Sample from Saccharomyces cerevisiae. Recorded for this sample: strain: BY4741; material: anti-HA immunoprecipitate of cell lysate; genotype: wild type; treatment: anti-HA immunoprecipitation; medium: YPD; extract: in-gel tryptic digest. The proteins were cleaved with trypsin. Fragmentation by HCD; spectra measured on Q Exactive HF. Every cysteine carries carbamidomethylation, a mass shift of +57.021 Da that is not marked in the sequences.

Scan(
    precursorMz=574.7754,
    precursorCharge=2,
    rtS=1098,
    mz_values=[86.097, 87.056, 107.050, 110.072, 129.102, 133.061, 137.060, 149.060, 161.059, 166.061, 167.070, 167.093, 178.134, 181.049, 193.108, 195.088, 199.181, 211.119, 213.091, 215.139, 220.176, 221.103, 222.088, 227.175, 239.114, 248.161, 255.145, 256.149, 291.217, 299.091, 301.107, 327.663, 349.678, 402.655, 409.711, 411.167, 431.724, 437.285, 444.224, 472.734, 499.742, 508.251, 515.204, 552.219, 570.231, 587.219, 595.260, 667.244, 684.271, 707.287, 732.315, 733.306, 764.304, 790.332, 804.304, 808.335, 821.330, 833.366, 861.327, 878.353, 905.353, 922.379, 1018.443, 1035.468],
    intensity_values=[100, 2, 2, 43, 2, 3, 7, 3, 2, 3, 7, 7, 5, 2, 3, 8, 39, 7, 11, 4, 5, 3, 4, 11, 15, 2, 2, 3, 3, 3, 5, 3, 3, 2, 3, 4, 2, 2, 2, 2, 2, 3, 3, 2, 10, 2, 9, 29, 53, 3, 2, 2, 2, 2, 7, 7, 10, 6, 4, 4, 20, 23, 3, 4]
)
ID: LLCDGWWAK
Match probability: 50%
Observed mass: 1147.536 Da
Identified fragments:
86.097  immonium L/I
129.102  y1-H2O
199.181  a2
227.175  b2
905.353  y7-NH3
922.379  y7
1018.443  y8-NH3
1035.468  y8